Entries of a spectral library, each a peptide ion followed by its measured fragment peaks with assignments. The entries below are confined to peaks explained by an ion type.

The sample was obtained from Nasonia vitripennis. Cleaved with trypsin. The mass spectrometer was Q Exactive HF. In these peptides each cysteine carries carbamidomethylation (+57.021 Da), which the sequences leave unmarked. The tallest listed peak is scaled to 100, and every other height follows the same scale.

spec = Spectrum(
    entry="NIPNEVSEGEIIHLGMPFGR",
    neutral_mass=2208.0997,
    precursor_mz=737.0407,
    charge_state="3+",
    peak_mz=np.array([175.119, 184.108, 199.180, 200.139, 212.102, 227.175, 228.134, 232.141, 244.091, 251.149, 341.145, 440.214, 457.735, 476.260, 661.329, 663.853, 664.322, 728.378, 771.889, 777.407, 821.424, 885.943, 914.465, 942.970, 982.985, 991.493, 1010.522, 1027.546, 1140.635, 1326.691, 1542.770]),
    y=np.array([9, 6, 41, 100, 30, 61, 32, 14, 7, 7, 42, 18, 14, 25, 26, 9, 52, 9, 34, 34, 21, 19, 43, 22, 7, 56, 7, 19, 10, 15, 18]),
    annotation=["y1", "int PN-CO", "int II-CO", "a2", "int PN", "int II", "b2", "y2", "int NE", "int IH", "int PNE", "int PNEV", "y8(2+)", "y4", "y18(3+)", "y12(2+)", "y6", "y13(2+)", "y14(2+)", "y7", "y15(2+)", "y16(2+)", "y8", "y17(2+)", "y18-NH3(2+)", "y18(2+)", "y9-NH3", "y9", "y10", "y12", "y14"]
)
Match confidence: firm, 99%

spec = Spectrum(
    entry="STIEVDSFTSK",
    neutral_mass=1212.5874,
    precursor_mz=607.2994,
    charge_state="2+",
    peak_mz=np.array([84.045, 84.081, 86.097, 102.055, 120.081, 129.102, 130.086, 147.113, 161.092, 171.076, 187.144, 189.087, 197.129, 215.139, 234.145, 243.134, 284.160, 335.192, 431.214, 569.292, 598.296, 684.318, 783.389, 894.420, 912.430, 1025.514]),
    y=np.array([9, 14, 100, 6, 29, 30, 5, 14, 14, 5, 8, 17, 4, 15, 7, 16, 19, 10, 5, 11, 7, 18, 28, 7, 37, 13]),
    annotation=["imm E-H2O", "imm K-NH3", "imm L/I", "imm E", "imm F", "y1-H2O", "y1-NH3", "y1", "a2", "b2-H2O", "int TI-CO", "b2", "int TI-H2O", "int TI", "y2", "int IE", "b3-H2O", "y3", "b4", "y5", "precursor-H2O(2+)", "y6", "y7", "y8-H2O", "y8", "y9"]
)
Match confidence: firm, 99%

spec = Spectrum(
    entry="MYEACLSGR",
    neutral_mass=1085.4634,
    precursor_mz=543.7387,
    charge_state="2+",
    peak_mz=np.array([84.045, 86.097, 102.055, 104.053, 133.043, 136.075, 175.119, 267.116, 295.110, 319.172, 424.153, 432.254, 592.290, 663.323, 792.367, 955.426]),
    y=np.array([20, 100, 20, 39, 11, 80, 21, 87, 24, 11, 9, 13, 19, 45, 66, 16]),
    annotation=["imm E-H2O", "imm L/I", "imm E", "imm M", "imm C(cam)", "imm Y", "y1", "a2", "b2", "y3", "b3", "y4", "y5", "y6", "y7", "y8"]
)
Match confidence: firm, 99%

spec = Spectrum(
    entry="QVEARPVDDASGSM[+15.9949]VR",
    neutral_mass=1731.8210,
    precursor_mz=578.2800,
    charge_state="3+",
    peak_mz=np.array([159.076, 175.120, 200.139, 210.123, 211.107, 228.133, 231.059, 312.156, 317.652, 326.655, 340.151, 357.185, 427.182, 439.230, 444.257, 448.235, 496.743, 501.278, 508.253, 532.257, 565.276, 567.284, 572.277, 652.309, 656.830, 659.343, 688.828, 721.354, 723.340, 744.344, 753.352, 763.404, 774.367, 802.886, 838.367, 878.428, 993.460, 1064.503]),
    y=np.array([6, 26, 40, 20, 17, 5, 14, 6, 6, 6, 8, 6, 8, 13, 5, 5, 33, 26, 18, 6, 59, 34, 91, 80, 20, 22, 28, 66, 15, 15, 100, 14, 14, 8, 7, 17, 74, 26]),
    annotation=["int AS", "y1", "a2", "b2-H2O", "b2-NH3", "b2", "int DD", "int PVD", "y6-H2O(2+)", "y6(2+)", "b3-NH3", "int EAR", "int PVDD", "b8-H2O(2+)", "y4-CH4SO", "b8(2+)", "b9-H2O(2+)", "y5-CH4SO", "y4", "b10-H2O(2+)", "y5", "b5-NH3", "precursor-H2O(3+)", "y6", "y13-CH4SO(2+)", "y7-CH4SO", "y13(2+)", "y14-CH4SO(2+)", "y7", "y14-H2O(2+)", "y14(2+)", "b7-NH3", "y8-CH4SO", "y15(2+)", "y8", "b8-NH3", "b9-NH3", "b10-NH3"]
)
Match confidence: firm, 99%